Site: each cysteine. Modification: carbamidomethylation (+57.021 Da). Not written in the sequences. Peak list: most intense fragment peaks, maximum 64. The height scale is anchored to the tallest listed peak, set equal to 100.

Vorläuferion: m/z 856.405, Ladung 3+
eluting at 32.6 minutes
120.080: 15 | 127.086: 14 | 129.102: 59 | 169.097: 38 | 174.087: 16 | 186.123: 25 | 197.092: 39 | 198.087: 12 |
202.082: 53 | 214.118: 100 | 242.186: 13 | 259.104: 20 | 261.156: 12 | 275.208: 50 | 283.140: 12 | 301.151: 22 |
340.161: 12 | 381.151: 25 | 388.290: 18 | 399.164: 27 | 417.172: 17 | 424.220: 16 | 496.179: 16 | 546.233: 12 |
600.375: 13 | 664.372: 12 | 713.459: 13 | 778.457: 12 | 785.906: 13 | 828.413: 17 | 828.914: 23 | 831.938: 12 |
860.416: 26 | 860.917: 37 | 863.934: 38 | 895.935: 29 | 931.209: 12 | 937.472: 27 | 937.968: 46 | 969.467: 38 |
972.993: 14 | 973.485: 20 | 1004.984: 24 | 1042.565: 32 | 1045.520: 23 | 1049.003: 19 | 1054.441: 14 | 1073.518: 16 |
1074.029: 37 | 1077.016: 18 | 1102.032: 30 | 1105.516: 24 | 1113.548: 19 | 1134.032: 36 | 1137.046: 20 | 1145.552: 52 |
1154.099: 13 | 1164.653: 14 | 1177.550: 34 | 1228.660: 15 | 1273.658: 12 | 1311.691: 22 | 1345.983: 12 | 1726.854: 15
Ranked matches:
1. VNSGGGSAFASEQM(ox)WHQIM(ox)ELKK: near certain
Modified residues: oxidation on M14 and oxidation on M19 | Monoisotopic mass: 2566.1944 Da | Share of listed intensity explained: 72% | Bond coverage: 13 of 22 | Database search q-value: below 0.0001
Fragment assignments:
* 214.118 = b2
* 129.102 = y1-H2O
* 202.082 = internal SGG
* 1145.552 = y21-CH4SO²⁺
* 275.208 = y2
* 937.968 = y15-CH4SO²⁺ iso1
* 197.092 = b2-NH3
* 969.467 = y15²⁺
* 863.934 = y14-CH4SO²⁺
* 1074.029 = y19-CH4SO²⁺ iso1
* 860.917 = y13²⁺ iso1
* 1134.032 = y20²⁺
* 1177.550 = y21²⁺
* 1042.565 = y8
* 1102.032 = y20-CH4SO²⁺
* 895.935 = y14²⁺
* 937.472 = y15-CH4SO²⁺
* 860.416 = y13²⁺
* 186.123 = a2
* 1004.984 = y16²⁺
* 1105.516 = y19²⁺
* 828.914 = y13-CH4SO²⁺ iso1
* 1311.691 = y10-CH4SO
* 301.151 = b3
* 259.104 = internal NSG
* 388.290 = y3
* 1077.016 = y18²⁺
* 828.413 = y13-CH4SO²⁺
* 1073.518 = y19-CH4SO²⁺
* 120.080 = imm(F)
* 1726.854 = y14-CH4SO
* 1228.660 = y9
* 1164.653 = y9-CH4SO
* 713.459 = y6-CH4SO
* 600.375 = y5-CH4SO
* 283.140 = b3-H2O
* 340.161 = b4-H2O
* 664.372 = y5

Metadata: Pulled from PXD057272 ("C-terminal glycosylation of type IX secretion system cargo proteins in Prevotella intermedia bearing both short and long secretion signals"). Sample from Prevotella intermedia ATCC 25611 = DSM 20706. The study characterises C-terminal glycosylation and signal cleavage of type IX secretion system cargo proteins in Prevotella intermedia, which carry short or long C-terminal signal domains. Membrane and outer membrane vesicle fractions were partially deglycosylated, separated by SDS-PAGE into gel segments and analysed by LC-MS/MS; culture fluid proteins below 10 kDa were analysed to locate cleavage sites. Sample details: strain: ATCC 25611; medium: brain-heart infusion and tryptic soy broth with hemin, vitamin K and cysteine; time: 24 h growth. Digested with trypsin. Note that the instrument was Orbitrap Fusion Lumos.